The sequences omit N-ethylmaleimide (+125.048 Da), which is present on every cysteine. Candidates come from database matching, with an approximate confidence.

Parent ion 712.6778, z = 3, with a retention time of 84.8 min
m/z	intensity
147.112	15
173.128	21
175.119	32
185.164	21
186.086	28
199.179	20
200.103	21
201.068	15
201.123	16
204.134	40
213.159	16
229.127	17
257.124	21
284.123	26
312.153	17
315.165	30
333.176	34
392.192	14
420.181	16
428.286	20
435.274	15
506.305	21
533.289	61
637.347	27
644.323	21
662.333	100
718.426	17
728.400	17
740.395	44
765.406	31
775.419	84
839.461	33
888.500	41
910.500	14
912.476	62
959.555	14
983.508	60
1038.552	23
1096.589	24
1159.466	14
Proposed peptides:
#1 GAGAYICGEETALIESIEGK | 0.99
PTMs: only the fixed ones; Formula: C92H146N22O34S; Precursor error: +1.1 ppm; Bond coverage: 9 of 19; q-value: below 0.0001; Protein match: NADH dehydrogenase [ubiquinone] flavoprotein 1, mitochondrial (Ndufv1, A0A8I6ALF5); Organism: Rattus norvegicus; Measured neutral mass: 2135.012 Da; Order not fixed by the main ion series: G1-G3, Y5-A12, S16-I17
Labelled peaks:
147.112	15	y1
173.128	21	internal-SI-CO
175.119	32	unassigned
185.164	21	unassigned
186.086	28	b3
199.179	20	unassigned
200.103	21	internal-AGA
201.068	15	unassigned
201.123	16	internal-SI
204.134	40	y2
213.159	16	unassigned
229.127	17	a4
257.124	21	b4
284.123	26	unassigned
312.153	17	unassigned
315.165	30	y3-H2O
333.176	34	y3
392.192	14	unassigned
420.181	16	unassigned
428.286	20	unassigned
435.274	15	unassigned
506.305	21	unassigned
533.289	61	y5
637.347	27	unassigned
644.323	21	y6-H2O
662.333	100	y6
718.426	17	unassigned
728.400	17	unassigned
740.395	44	unassigned
765.406	31	unassigned
775.419	84	y7
839.461	33	unassigned
888.500	41	y8
910.500	14	unassigned
912.476	62	unassigned
959.555	14	unassigned
983.508	60	unassigned
1038.552	23	unassigned
1096.589	24	unassigned
1159.466	14	b11-H2O
Apparently also in the isolation window: KQLSPDAVAQLAFQMAFLR/3 at m/z 712.05, with y1 175.119, y4 506.305, y5 637.347, b7 740.395, y6 765.406, b8 839.461, b9 910.500, y7 912.476, y8 983.508, b10 1038.552, y9 1096.589

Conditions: Source species: Rattus norvegicus. The sample: material: cardiac mitochondria; treatment: ex vivo ischemia-reperfusion; medium: hyperglycemic Krebs-Henseleit buffer. The digesting enzyme was trypsin. Instrument | Q Exactive HF.